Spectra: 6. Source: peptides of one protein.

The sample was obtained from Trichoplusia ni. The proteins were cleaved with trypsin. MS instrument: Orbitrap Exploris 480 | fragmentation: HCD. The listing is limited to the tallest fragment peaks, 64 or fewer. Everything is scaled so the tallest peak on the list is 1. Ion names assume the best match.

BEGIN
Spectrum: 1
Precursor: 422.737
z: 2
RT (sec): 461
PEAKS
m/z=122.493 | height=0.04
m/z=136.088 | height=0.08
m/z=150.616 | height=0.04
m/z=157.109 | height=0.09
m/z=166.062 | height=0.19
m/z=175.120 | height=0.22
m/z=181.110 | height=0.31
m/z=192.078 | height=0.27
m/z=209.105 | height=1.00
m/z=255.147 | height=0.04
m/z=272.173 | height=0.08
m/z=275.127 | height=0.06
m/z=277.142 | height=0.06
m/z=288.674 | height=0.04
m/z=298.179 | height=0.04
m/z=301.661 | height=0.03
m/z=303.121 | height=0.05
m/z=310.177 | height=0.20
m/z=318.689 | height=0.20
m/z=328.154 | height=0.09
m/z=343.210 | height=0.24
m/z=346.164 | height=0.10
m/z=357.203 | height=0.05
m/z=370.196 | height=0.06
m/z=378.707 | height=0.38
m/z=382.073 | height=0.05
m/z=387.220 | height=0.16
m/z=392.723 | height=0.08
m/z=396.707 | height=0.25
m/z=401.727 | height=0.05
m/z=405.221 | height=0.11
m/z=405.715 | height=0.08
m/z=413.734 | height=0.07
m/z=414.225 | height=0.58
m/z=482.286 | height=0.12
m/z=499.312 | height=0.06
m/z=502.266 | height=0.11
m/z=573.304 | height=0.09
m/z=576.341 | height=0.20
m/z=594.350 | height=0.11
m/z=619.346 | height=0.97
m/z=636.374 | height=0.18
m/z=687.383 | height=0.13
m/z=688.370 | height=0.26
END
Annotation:
175.12  y(1)+ +R
272.17  y(2)+ +P
343.21  y(3)+ +A
499.31  y(4)+ +R
636.37  y(5)+ +H
318.69  y(5)++
387.22  y(6)++ +H
209.11  b(2)+ +AH
346.16  b(3)+ +H
502.27  b(4)+ +R
573.30  b(5)+ +A
157.11  y(1)-H2O+
255.15  y(2)-NH3+
482.29  y(4)-NH3+
619.35  y(5)-NH3+
310.18  y(5)-NH3++
378.71  y(6)-NH3++
328.15  b(3)-H2O+
181.11  a(2)+
413.73  parent-H2O++
414.23  parent-NH3++
275.13  int. HH
Suggested sequence: AHHRAPR (prob. 0.99)

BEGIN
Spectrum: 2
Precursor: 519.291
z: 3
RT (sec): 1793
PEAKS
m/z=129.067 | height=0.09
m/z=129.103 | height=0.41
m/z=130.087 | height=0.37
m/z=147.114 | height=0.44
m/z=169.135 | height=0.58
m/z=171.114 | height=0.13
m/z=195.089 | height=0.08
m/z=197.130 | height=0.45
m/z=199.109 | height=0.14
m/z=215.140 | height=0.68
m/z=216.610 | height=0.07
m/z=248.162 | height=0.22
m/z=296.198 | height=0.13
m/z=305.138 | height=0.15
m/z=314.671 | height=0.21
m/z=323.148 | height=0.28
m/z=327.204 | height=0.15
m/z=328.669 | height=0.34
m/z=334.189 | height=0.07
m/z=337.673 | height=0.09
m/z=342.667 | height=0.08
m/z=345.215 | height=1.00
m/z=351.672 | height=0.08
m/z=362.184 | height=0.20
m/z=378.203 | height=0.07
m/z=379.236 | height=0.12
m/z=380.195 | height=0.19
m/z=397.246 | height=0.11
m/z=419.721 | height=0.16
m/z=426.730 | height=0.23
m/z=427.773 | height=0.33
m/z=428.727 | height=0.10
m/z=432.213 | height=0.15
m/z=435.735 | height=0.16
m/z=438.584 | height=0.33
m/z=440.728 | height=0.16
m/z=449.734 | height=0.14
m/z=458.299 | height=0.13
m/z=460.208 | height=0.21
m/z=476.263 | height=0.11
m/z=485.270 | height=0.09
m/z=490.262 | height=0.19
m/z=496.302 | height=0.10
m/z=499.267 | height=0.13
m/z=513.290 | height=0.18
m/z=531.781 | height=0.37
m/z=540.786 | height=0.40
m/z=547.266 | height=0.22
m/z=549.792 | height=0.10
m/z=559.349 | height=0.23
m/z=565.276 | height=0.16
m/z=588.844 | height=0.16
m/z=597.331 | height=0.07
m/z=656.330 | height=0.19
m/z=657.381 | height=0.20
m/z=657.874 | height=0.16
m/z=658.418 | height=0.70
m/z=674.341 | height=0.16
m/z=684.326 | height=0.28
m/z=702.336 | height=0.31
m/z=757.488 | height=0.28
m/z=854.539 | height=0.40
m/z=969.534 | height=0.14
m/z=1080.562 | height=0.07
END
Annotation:
147.11  y(1)+ +K
248.16  y(2)+ +T
345.22  y(3)+ +P
458.30  y(4)+ +L
559.35  y(5)+ +T
658.42  y(6)+ +V
757.49  y(7)+ +V
854.54  y(8)+ +P
427.77  y(8)++
496.30  y(9)++ +H
588.84  y(11)++ +GQ
438.58  y(12)+++ +H
380.20  b(3)+ +EIH
565.28  b(5)+ +GQ
702.34  b(6)+ +H
351.67  b(6)++
449.73  b(8)++ +PV
499.27  b(9)++ +V
549.79  b(10)++ +T
129.10  y(1)-H2O+
130.09  y(1)-NH3+
327.20  y(3)-H2O+
362.18  b(3)-H2O+
547.27  b(5)-H2O+
684.33  b(6)-H2O+
342.67  b(6)-H2O++
440.73  b(8)-H2O++
490.26  b(9)-H2O++
1080.56  b(10)-H2O+
540.79  b(10)-H2O++
597.33  b(11)-H2O++
215.14  a(2)+
674.34  a(6)+
513.29  parent-H2O+++
169.14  int. PV-CO
171.11  int. PT-CO
195.09  int. HG
197.13  int. PV
199.11  int. PT
296.20  int. PVV
323.15  int. HGQ
334.19  int. HPV
397.25  int. PVVT
460.21  int. HGQH
Suggested sequence: EIHGQHPVVTLPTK (prob. 0.99)

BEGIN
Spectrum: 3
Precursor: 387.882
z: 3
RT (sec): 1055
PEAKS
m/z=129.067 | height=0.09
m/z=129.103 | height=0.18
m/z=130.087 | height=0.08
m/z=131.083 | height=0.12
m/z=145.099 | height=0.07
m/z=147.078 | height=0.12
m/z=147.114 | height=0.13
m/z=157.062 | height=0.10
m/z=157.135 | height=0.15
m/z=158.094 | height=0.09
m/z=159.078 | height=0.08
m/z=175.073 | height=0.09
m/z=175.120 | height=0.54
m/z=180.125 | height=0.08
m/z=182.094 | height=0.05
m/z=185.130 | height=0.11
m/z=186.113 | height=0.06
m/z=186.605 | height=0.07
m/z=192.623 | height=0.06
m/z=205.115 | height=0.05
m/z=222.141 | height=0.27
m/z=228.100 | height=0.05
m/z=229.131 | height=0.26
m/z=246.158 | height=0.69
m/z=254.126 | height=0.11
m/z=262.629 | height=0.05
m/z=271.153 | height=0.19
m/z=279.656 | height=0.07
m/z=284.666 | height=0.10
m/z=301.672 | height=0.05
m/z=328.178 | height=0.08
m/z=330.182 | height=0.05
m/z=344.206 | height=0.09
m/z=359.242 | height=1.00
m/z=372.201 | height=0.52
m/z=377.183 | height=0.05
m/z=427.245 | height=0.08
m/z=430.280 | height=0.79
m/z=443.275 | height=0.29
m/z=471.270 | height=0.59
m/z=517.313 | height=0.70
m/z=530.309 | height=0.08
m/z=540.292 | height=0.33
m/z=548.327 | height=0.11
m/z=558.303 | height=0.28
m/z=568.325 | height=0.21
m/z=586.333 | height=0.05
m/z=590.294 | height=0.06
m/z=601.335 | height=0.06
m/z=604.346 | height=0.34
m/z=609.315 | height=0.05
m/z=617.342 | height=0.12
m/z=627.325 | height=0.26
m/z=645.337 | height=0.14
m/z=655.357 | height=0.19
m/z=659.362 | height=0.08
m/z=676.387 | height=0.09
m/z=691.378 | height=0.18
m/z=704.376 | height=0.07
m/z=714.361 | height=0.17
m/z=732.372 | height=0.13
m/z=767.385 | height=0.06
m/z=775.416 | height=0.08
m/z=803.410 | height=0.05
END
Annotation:
175.12  y(1)+ +R
246.16  y(2)+ +A
359.24  y(3)+ +I
180.13  y(3)++
430.28  y(4)+ +A
517.31  y(5)+ +S
604.35  y(6)+ +S
691.38  y(7)+ +S
271.15  b(2)+ +NR
372.20  b(3)+ +T
186.61  b(3)++
471.27  b(4)+ +V
558.30  b(5)+ +S
279.66  b(5)++
645.34  b(6)+ +S
732.37  b(7)+ +S
803.41  b(8)+ +A
158.09  y(1)-NH3+
229.13  y(2)-NH3+
586.33  y(6)-H2O+
254.13  b(2)-NH3+
540.29  b(5)-H2O+
627.33  b(6)-H2O+
714.36  b(7)-H2O+
344.21  a(3)+
443.28  a(4)+
530.31  a(5)+
617.34  a(6)+
704.38  a(7)+
775.42  a(8)+
131.08  int. SA-CO
147.08  int. SS-CO
157.06  int. SS-H2O
157.14  int. AI-CO
159.08  int. SA
175.07  int. SS
185.13  int. AI
Suggested sequence: NRTVSSSAIAR (prob. 0.99)

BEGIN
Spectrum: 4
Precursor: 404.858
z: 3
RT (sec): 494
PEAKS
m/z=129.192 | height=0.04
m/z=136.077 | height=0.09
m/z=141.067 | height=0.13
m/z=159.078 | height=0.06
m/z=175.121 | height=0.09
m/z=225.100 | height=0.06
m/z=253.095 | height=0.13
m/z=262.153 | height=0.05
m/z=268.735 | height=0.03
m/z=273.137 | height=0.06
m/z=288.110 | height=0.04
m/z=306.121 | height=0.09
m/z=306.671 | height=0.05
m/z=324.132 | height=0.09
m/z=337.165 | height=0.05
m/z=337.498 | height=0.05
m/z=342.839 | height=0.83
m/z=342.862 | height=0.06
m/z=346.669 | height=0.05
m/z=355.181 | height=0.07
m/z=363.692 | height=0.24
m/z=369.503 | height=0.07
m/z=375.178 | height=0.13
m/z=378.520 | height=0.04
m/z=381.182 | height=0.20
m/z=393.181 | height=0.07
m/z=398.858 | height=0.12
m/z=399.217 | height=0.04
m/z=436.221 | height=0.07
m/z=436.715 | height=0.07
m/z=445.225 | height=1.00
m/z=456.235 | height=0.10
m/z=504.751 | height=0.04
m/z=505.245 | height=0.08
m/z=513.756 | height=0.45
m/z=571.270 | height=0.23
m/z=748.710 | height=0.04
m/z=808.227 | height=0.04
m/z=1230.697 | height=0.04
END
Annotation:
175.12  y(1)+ +R
262.15  y(2)+ +S
399.22  y(3)+ +H
456.24  y(4)+ +G
306.67  y(5)++ +R
363.69  y(6)++ +N
445.23  y(7)++ +Y
513.76  y(8)++ +H
342.84  y(8)+++
571.27  y(9)++ +D
381.18  y(9)+++
324.13  b(3)+ +ADH
355.18  y(6)-NH3++
436.22  y(7)-H2O++
436.72  y(7)-NH3++
504.75  y(8)-H2O++
505.25  y(8)-NH3++
306.12  b(3)-H2O+
159.08  a(2)+
398.86  parent-H2O+++
225.10  int. HS
253.10  int. DH
136.08  imm(Y)
Suggested sequence: ADHYNRGHSR (prob. 0.99)

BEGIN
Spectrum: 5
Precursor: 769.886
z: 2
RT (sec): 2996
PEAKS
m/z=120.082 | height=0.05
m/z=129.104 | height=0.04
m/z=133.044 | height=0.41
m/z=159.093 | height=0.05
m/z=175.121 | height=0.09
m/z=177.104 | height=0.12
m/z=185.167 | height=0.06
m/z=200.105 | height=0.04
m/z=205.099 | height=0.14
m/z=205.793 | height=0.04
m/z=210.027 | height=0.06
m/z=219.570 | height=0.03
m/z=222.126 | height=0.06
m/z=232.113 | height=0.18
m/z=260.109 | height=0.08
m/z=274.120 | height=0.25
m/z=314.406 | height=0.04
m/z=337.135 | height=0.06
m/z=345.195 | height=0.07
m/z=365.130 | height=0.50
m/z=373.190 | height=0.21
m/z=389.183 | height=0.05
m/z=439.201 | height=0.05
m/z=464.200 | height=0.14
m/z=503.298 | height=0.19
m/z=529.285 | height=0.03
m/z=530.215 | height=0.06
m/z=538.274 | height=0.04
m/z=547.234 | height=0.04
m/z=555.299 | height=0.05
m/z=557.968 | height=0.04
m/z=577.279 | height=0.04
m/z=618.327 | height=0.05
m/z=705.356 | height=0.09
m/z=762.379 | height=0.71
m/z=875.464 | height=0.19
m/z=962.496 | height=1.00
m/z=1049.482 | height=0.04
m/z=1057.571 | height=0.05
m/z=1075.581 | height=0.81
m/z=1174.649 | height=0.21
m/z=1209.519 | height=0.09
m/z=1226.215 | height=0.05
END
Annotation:
175.12  y(1)+ +R
503.30  y(4)+ +QSI
618.33  y(5)+ +D
705.36  y(6)+ +S
762.38  y(7)+ +G
875.46  y(8)+ +L
962.50  y(9)+ +S
1075.58  y(10)+ +I
1174.65  y(11)+ +V
205.10  b(2)+ +GF
365.13  b(3)+ +C[+57.0215]
464.20  b(4)+ +V
577.28  b(5)+ +I
1057.57  y(10)-H2O+
529.29  y(10)-H2O++
177.10  a(2)+
337.14  a(3)+
232.11  int. C[+57.0215]V-CO
260.11  int. C[+57.0215]V
373.19  int. C[+57.0215]VI
120.08  imm(F)
133.04  imm(C(cam))
Suggested sequence: GFC[+57.0215]VISLGSDQSIR (prob. 0.99)

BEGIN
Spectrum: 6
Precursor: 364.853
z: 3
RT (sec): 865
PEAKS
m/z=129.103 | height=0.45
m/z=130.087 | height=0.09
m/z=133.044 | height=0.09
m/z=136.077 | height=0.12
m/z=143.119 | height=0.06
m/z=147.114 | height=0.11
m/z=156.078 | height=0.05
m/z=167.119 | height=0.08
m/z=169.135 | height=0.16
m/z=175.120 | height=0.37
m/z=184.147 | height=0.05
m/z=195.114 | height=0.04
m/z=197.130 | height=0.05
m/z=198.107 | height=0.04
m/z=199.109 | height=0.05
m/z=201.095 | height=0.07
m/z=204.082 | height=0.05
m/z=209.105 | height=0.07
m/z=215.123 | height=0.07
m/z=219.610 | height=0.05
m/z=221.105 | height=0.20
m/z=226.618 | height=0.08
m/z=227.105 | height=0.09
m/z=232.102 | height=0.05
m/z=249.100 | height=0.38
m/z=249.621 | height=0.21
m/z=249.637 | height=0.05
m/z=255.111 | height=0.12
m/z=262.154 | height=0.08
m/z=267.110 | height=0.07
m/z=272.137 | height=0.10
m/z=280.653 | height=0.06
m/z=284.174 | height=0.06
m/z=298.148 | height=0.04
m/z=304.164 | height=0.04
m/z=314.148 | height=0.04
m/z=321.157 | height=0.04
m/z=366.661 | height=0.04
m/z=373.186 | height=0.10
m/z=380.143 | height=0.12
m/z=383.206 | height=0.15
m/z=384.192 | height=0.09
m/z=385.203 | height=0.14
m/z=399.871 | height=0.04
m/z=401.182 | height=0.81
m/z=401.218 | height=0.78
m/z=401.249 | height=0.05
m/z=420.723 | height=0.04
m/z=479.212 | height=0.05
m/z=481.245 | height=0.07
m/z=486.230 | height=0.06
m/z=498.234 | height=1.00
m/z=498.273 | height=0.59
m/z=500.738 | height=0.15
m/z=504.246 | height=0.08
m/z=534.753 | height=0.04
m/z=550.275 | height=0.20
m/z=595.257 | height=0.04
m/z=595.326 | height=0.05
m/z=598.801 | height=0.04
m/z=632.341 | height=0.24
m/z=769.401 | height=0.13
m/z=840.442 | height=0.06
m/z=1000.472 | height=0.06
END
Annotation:
175.12  y(1)+ +R
304.16  y(2)+ +E
401.22  y(3)+ +P
498.27  y(4)+ +P
249.64  y(4)++
595.33  y(5)+ +P
272.14  b(2)+ +DR
401.18  b(3)+ +E
201.10  b(3)++
498.23  b(4)+ +P
249.62  b(4)++
298.15  b(5)++ +P
383.21  y(3)-H2O+
384.19  y(3)-NH3+
481.25  y(4)-NH3+
255.11  b(2)-NH3+
373.19  a(3)+
167.12  int. PP-CO
195.11  int. PP
199.11  int. EP-CO
227.11  int. EP
Suggested sequence: DREPPPPER (prob. 0.99)

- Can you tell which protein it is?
  Cleavage and polyadenylation specificity factor subunit 6 (LOC113500207, A0A7E5W943).

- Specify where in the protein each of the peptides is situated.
  GFCVISLGSDQSIR (128-141), EIHGQHPVVTLPTK (151-164), NRTVSSSAIAR (531-541), AHHRAPR (612-618), ADHYNRGHSR (676-685), DREPPPPER (727-735).

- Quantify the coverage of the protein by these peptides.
  9% (65 of 745 residues).